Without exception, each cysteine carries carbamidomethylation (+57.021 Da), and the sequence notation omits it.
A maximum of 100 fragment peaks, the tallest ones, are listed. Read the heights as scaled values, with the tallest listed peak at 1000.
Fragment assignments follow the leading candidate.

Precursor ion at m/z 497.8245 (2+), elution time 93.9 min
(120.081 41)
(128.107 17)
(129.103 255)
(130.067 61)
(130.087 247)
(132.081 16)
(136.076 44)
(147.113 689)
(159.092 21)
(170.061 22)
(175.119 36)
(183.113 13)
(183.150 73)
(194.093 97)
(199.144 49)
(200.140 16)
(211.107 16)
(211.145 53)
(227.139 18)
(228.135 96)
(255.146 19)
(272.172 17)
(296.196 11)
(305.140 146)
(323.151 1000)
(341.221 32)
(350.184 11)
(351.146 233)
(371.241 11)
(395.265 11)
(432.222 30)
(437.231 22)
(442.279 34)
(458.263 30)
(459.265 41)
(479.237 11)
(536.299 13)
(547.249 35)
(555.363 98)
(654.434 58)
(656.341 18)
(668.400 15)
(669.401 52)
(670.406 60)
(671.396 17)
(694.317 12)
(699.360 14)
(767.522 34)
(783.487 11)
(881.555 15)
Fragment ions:
y5 555.363
b2 228.135
y6 654.434
y1 175.119
y4 442.279
y7 767.522
b3 341.221
y2-NH3 255.146
y2 272.172
b2-NH3 211.107
a2 200.140
y8 881.555
y3 371.241
Matches:
1. LNLVLAVPR (fairly confident, 90%)
Modified residues: none | Molecular formula: C46H83N13O11 | Theoretical neutral mass: 993.6335 Da | Observed mass: 993.634 Da

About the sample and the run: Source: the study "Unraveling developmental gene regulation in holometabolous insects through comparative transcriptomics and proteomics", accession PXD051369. The sample derives from Bombyx mori. Sample conditions: material: whole animal; time: pupa, day 3 post-pupation; stage: pupa. enzyme=trypsin. The measurements used Orbitrap Exploris 480 as the mass spectrometer and HCD for fragmentation.